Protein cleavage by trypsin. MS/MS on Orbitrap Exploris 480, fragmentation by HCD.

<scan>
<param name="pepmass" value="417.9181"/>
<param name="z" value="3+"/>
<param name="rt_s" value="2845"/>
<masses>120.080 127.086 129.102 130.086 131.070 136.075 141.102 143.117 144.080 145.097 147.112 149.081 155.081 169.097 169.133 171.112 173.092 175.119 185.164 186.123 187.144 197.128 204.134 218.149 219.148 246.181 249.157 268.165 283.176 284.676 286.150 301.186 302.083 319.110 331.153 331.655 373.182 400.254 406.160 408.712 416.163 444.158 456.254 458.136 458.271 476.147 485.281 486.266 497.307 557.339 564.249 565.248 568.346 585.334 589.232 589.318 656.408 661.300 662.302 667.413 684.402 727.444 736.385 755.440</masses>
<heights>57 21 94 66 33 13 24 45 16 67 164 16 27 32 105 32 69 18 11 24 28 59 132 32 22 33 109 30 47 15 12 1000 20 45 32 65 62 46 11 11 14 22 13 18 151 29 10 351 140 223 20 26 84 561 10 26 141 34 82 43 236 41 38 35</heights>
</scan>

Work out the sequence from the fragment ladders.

The 3+ precursor at m/z 417.9181 corresponds to a neutral mass of 1250.732 Da.

y series, C-terminal residue first, counted from water plus a proton (19.018):
y1 147.112: +128.094 = K
y2 204.134: +57.022 = G
y3 301.186: +97.052 = P
y4 400.254: +99.068 = V
y5 497.307: +97.053 = P
y6 568.346: +71.039 = A
y7 667.413: +99.067 = V
Subtract the last y ion from the whole peptide (MH+): 584.33 = an unread stretch

The b series is read from the N-terminus and starts from a proton (1.007):
b2 286.150: +285.143 = a gap that may be E + R, or V + W (this step gives no order)
b3 373.182: +87.032 = S
b4 486.266: +113.084 = L/I
b5 585.334: +99.068 = V
b6 684.402: +99.068 = V
b7 755.440: +71.038 = A

These steps get as far as (285.143 Da)SLVVAPVPGK, leaving the gaps open. L stands for leucine or isoleucine, which have the same mass.

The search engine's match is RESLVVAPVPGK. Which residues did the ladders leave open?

285.143: RE, 285.144 by calculation
Its calculated mass is 1250.735 Da, and the precursor gives 1250.732.

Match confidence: high
Peak annotations:
127.086	internal-PG-CO
129.102	y1-H2O
130.086	y1-NH3
141.102	internal-AP-CO
143.117	internal-VA-CO
147.112	y1
155.081	internal-PG
169.097	internal-AP
169.133	internal-PV-CO
171.112	internal-VA
186.123	y2-H2O
197.128	internal-PV
204.134	y2
249.157	y5^2+
268.165	internal-VAP
283.176	y3-H2O
284.676	y6^2+
286.150	b2
301.186	y3
373.182	b3
400.254	y4
458.271	a4
486.266	b4
497.307	y5
557.339	a5
568.346	y6
585.334	b5
656.408	a6
667.413	y7
684.402	b6
727.444	a7
755.440	b7